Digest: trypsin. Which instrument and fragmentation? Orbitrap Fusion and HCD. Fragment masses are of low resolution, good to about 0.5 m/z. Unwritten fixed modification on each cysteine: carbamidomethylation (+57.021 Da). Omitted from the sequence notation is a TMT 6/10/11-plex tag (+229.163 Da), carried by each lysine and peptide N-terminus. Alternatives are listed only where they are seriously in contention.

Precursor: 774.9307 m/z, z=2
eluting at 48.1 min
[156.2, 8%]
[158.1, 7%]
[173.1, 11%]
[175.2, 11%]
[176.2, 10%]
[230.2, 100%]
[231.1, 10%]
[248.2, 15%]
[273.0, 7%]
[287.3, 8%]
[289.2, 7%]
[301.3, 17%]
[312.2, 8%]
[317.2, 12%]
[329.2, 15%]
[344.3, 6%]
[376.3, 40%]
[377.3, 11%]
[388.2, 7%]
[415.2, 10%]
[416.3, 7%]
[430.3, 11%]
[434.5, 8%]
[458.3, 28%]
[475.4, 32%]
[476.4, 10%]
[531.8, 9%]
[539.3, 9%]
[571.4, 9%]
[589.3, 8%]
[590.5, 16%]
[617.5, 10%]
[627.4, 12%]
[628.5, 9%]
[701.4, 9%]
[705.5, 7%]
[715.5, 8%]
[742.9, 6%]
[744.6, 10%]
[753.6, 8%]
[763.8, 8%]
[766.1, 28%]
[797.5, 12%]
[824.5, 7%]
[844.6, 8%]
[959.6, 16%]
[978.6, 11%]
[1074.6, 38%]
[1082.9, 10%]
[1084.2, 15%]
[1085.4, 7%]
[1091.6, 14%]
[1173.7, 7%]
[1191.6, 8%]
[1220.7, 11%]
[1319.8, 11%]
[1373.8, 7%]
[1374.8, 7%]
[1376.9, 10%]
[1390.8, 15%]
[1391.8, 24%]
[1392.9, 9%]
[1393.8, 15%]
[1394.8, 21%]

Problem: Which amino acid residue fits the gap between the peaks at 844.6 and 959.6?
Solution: Peak-to-peak difference 115.0; matches aspartate (D), residue mass 115.0.

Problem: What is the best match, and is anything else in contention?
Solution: VELGSEDDVK (prob. 99%)

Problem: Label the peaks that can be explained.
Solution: 376.3 y1+, 1074.6 b8+, 475.4 y2+, 766.1 precursor-H2O++, 458.3 b2+, 301.3 a1+, 590.5 y3+, 959.6 b7+, 329.2 b1+, 1091.6 y8+, 1220.7 y9+, 430.3 a2+, 978.6 y7+, 377.3 y1+ isotope, 476.4 y2+ isotope, 628.5 b4+, 571.4 b3+, 844.6 b6+, 715.5 b5+, 705.5 y4+, 1173.7 b9+

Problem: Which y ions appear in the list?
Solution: y1, y2, y3, y4, y7, y8 and y9.

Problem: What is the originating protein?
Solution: Heterogeneous nuclear ribonucleoprotein F (HNRNPF, P52597), residues 59 to 68.

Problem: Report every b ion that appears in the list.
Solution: b1, b2, b3, b4, b5, b6, b7, b8 and b9.

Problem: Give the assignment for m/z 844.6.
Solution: m/z 844.6 corresponds to b6+, i.e. the first 6 residues (VELGSE), charge 1+.